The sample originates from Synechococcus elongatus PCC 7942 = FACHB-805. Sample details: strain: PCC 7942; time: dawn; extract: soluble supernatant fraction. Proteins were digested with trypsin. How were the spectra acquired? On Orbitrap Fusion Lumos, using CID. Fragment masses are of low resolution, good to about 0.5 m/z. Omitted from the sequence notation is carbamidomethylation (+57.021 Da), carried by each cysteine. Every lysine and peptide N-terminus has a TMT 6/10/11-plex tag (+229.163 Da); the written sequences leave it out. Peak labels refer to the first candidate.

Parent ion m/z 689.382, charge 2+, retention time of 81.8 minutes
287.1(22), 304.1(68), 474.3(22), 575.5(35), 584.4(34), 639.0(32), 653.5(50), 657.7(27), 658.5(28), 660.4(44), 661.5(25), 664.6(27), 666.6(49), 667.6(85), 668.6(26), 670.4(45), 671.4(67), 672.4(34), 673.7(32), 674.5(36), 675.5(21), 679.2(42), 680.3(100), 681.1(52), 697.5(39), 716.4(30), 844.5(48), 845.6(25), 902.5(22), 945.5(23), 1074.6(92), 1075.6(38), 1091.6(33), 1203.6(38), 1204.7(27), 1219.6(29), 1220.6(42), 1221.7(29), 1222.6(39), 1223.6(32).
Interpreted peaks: [(304.1, "y2"), (1091.6, "y9"), (287.1, "b1"), (584.4, "b4"), (697.5, "b5"), (844.5, "b6"), (945.5, "b7"), (1074.6, "b8"), (1203.6, "b9"), (680.3, "precursor-H2O++"), (845.6, "b6 13C"), (1075.6, "b8 13C"), (1204.7, "b9 13C")]
Leading candidate: GPLSLFTEER - 0.99
Formula: C59[13C]4H101N14[15N]O19 | Theoretical neutral mass: 1376.7503 Da | From protein: Bicarbonate transport system permease protein CmpB (cmpB, Q55106) | Location: 54-63 | Organism: Synechococcus elongatus | Measured neutral mass: 1376.749 Da | Cleavage: one end was not made by the enzyme